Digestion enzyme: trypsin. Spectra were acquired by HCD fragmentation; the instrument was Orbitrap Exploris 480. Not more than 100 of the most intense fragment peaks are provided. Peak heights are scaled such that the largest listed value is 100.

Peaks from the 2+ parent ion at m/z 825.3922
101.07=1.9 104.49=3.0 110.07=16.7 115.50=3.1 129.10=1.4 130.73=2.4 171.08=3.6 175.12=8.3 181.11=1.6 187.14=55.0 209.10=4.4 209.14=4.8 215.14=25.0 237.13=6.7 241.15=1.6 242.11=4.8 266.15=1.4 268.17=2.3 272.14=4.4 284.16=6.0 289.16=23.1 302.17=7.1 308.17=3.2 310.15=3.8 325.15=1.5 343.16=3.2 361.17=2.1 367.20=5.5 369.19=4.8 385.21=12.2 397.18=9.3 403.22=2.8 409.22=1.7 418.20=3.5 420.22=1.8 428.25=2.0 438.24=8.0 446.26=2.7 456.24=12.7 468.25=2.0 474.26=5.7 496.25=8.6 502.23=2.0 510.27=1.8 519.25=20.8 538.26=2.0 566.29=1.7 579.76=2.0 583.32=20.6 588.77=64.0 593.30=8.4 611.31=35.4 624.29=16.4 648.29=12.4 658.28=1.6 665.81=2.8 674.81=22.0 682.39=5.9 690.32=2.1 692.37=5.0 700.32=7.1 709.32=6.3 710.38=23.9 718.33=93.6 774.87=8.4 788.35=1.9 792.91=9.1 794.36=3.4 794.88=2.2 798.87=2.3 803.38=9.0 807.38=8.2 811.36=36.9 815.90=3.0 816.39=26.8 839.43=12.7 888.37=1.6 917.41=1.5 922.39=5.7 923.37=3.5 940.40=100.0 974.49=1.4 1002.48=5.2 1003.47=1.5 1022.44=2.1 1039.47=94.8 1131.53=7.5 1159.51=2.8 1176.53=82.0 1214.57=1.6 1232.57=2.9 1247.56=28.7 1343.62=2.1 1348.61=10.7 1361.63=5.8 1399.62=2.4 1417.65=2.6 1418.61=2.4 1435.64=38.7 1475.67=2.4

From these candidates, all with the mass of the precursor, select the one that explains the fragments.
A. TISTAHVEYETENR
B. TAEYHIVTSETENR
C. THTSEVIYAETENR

Answer: A
The b and y ions that match come to 28 for A, 12 for B and 11 for C.

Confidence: 0.99
Ion assignments:
175.12 y1
289.16 y2
418.20 y3
519.25 y4
648.29 y5
811.36 y6
940.40 y7
1039.47 y8
1176.53 y9
588.77 y9^2+
1247.56 y10
624.29 y10^2+
1348.61 y11
674.81 y11^2+
1435.64 y12
718.33 y12^2+
774.87 y13^2+
215.14 b2
302.17 b3
403.22 b4
474.26 b5
611.31 b6
710.38 b7
839.43 b8
1002.48 b9
1131.53 b10
1361.63 b12
1475.67 b13
272.14 y2-17
502.23 y4-17
922.39 y7-18
923.37 y7-17
1022.44 y8-17
1159.51 y9-17
579.76 y9-18^2+
665.81 y11-18^2+
1418.61 y12-17
709.32 y12-18^2+
284.16 b3-18
385.21 b4-18
456.24 b5-18
593.30 b6-18
692.37 b7-18
1214.57 b11-18
1343.62 b12-18
187.14 a2
446.26 a5
583.32 a6
682.39 a7
974.49 a9
816.39 precursor-18^2+
181.11 int. AH-28
209.10 int. AH
209.14 int. HV-28
237.13 int. HV
308.17 int. AHV
310.15 int. TAH
397.18 int. STAH
409.22 int. TAHV
110.07 imm. H